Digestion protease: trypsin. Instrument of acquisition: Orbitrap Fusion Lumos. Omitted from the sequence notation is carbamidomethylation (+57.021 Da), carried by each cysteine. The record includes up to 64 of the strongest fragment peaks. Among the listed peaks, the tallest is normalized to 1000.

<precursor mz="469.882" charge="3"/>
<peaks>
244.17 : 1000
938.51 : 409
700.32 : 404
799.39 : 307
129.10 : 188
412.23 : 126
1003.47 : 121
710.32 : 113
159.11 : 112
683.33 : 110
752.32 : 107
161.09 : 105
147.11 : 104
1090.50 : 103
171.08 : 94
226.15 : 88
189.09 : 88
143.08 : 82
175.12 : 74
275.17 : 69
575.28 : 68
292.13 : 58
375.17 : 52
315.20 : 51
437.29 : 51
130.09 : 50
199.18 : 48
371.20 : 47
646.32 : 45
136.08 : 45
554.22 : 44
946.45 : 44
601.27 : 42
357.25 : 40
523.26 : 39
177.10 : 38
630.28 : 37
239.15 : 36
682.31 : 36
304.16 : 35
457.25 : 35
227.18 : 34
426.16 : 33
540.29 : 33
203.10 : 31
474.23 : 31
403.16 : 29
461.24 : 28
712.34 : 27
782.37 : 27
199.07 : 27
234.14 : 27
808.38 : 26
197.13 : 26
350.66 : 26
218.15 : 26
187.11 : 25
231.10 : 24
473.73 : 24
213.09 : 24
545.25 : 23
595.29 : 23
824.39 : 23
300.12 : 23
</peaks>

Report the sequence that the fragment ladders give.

Precursor m/z = 469.882, charge = 3+, neutral mass = 1406.624 Da.

y-ion ladder, read starting at the C-terminus, from H2O plus a proton (19.018):
y1 147.11: +128.09 = K
y2 218.15: +71.04 = A
y3 275.17: +57.02 = G
y4 412.23: +137.06 = H
y5 540.29: +128.06 = Q
y6 700.32: +160.03 = C(+57.02)
y7 799.39: +99.07 = V
y8 946.45: +147.06 = F
y9 1003.47: +57.02 = G
y10 1090.50: +87.03 = S
MH+ - last y ion: 317.13 = a gap that may be M + W (this step gives no order)

So far the sequence reads <317.13>SGFVCQHGAK, with masses in place of the unread parts.

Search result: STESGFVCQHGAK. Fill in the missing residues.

Gap 317.13 -> STE (317.122)
Whole peptide: calculated 1406.625 Da, measured 1406.624.

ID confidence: secure
What each peak is: 129.10 = y(1)-18, 130.09 = y(1)-17, 147.11 = y(1), 161.09 = a(2), 171.08 = b(2)-18, 189.09 = b(2), 218.15 = y(2), 275.17 = y(3), 292.13 = int SGF, 300.12 = b(3)-18, 304.16 = int GFV, 350.66 = y(6)(2+), 412.23 = y(4), 426.16 = int CQH, 473.73 = y(8)(2+), 523.26 = y(5)-17, 540.29 = y(5), 700.32 = y(6), 782.37 = y(7)-17, 799.39 = y(7), 946.45 = y(8), 1003.47 = y(9), 1090.50 = y(10)